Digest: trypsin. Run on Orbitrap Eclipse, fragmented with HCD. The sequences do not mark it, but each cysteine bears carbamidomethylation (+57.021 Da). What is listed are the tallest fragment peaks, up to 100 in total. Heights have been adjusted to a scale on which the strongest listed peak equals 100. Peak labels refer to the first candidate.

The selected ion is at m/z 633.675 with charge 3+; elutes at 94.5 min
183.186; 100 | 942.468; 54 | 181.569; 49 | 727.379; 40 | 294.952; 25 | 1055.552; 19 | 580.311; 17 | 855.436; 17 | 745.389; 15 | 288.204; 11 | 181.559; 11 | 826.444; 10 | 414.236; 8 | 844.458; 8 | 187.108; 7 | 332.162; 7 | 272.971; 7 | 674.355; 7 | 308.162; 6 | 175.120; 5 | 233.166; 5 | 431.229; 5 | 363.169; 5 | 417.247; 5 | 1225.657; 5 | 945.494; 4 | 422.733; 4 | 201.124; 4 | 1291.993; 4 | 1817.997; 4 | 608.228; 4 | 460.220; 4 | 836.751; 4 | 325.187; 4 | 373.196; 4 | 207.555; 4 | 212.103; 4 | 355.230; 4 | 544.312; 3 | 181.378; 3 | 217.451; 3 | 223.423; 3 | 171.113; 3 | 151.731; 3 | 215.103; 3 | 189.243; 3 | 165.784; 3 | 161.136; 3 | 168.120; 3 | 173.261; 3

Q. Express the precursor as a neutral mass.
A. The value is 1898.003 Da, the product of (m/z − 1.00728) and 3.

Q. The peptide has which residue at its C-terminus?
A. R = arginine.

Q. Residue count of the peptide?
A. Number of residues: 16.

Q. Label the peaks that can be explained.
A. y1 +R at 175.12, y2 +L at 288.20, y3 +E at 417.25, y4 +Y at 580.31, y5 +F at 727.38, y6 +Q at 855.44, y7 +S at 942.47, y8 +L at 1055.55, y10 +AV at 1225.66, b4 at 414.24, b6 +PY at 674.36, b7 +A at 745.39, b8 +V at 844.46, b2-H2O at 212.10, b3-H2O at 325.19, b8-H2O at 826.44, int. AV at 171.11, int. LS at 201.12, int. APY at 332.16, int. SQF at 363.17, int. PYAV at 431.23, int. PYAVL at 544.31

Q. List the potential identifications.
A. QTLAPYAVLSQFYELR, 99%

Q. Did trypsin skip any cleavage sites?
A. No site was missed.